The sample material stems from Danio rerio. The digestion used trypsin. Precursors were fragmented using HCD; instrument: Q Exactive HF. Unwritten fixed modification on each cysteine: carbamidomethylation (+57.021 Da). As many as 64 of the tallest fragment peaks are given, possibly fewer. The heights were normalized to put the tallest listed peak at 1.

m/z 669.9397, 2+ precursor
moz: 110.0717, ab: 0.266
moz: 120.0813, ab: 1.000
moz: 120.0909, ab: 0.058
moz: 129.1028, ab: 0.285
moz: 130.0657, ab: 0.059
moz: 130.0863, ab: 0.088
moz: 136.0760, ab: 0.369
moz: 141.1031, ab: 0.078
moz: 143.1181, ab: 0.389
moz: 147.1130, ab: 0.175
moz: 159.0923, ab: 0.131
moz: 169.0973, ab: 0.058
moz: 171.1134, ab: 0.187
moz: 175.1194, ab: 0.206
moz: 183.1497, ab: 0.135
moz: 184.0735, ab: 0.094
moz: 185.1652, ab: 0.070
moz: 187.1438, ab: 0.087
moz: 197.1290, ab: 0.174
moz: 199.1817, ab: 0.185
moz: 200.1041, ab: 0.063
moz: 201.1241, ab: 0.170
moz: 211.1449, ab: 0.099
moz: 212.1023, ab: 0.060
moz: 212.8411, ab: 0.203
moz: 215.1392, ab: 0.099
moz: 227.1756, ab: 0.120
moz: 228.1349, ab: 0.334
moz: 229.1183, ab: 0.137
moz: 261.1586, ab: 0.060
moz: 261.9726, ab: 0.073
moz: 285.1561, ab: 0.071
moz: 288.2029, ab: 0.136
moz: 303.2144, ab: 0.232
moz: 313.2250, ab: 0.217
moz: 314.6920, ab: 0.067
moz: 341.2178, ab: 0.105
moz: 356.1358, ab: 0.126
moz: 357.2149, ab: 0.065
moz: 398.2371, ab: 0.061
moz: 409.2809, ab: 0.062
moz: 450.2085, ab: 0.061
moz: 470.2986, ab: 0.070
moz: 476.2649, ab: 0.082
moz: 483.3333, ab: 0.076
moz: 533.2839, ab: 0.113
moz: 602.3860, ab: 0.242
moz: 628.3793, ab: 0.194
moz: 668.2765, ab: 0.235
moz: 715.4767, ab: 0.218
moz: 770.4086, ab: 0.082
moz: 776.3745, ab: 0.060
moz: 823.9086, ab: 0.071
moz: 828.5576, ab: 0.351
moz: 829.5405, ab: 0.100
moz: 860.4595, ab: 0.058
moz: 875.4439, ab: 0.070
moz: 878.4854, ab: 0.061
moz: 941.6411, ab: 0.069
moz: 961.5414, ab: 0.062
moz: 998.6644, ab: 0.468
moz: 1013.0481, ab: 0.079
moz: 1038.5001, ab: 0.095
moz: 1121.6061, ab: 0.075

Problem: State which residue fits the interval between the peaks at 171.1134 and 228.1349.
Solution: A difference of 57.0215 is observed; it matches glycine (G), residue mass 57.0215.

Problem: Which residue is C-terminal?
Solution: Lysine, K.

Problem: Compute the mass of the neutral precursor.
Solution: M = (m/z − 1.00728) × 2 = 1337.865 Da.

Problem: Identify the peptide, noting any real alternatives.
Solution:
#1 GLGIGIILGSVLVK	0.99

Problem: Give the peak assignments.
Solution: y1-H2O+ = 129.1028; y1-NH3+ = 130.0863; a2+ = 143.1181; y1+ = 147.1130; b2+ = 171.1134; b3+ = 228.1349; a4+ = 313.2250; b4+ = 341.2178; int LGSV = 357.2149; b5+ = 398.2371; y6+ = 602.3860; y7+ = 715.4767; y8+ = 828.5576; y9+ = 941.6411; y10+ = 998.6644

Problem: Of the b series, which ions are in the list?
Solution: b2, b3, b4 and b5.

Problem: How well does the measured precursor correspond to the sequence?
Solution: +0.2 ppm, based on a calculated m/z of 669.9396.